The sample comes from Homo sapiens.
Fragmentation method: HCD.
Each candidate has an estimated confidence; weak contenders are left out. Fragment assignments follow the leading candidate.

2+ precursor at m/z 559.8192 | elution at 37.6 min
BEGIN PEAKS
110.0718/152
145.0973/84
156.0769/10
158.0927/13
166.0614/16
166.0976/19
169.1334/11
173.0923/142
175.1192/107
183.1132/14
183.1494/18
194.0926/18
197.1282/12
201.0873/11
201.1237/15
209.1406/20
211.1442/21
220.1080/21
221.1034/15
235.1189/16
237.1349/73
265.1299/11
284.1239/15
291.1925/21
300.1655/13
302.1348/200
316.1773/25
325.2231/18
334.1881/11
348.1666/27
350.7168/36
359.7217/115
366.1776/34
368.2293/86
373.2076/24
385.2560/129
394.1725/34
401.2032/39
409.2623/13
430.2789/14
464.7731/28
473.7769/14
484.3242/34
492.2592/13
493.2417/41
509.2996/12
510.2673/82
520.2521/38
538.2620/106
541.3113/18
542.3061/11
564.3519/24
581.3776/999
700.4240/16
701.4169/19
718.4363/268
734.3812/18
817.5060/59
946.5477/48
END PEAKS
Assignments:
  175.1192 y_1 +R
  385.2560 y_3 +PL
  484.3242 y_4 +V
  581.3776 y_5 +P
  291.1925 y_5(2+)
  718.4363 y_6 +H
  359.7217 y_6(2+)
  817.5060 y_7 +V
  946.5477 y_8 +E
  473.7769 y_8(2+)
  509.2996 y_9(2+) +A
  173.0923 b_2 +TA
  302.1348 b_3 +E
  401.2032 b_4 +V
  538.2620 b_5 +H
  734.3812 b_7 +PV
  158.0927 y_1-17
  368.2293 y_3-17
  564.3519 y_5-17
  701.4169 y_6-17
  464.7731 y_8-18(2+)
  284.1239 b_3-18
  520.2521 b_5-18
  145.0973 a_2
  373.2076 a_4
  510.2673 a_5
  169.1334 int. PV-28
  183.1494 int. PL-28
  197.1282 int. PV
  201.0873 int. AE
  209.1406 int. VH-28
  211.1442 int. PL
  235.1189 int. HP
  237.1349 int. VH
  334.1881 int. VHP
  348.1666 int. EVH-18
  366.1776 int. EVH
  110.0718 imm H
Match: TAEVHPVPLR
Est. probability: 0.99
Monoisotopic mass: 1117.6244 Da; Precursor error: -0.5 ppm; Explained intensity: 89%; Cleavages seen: 8 of 9; Source protein: Harmonin (USH1C, Q9Y6N9); Protein positions: 391-400; Protein's organism: Homo sapiens; Precursor neutral mass: 1117.624 Da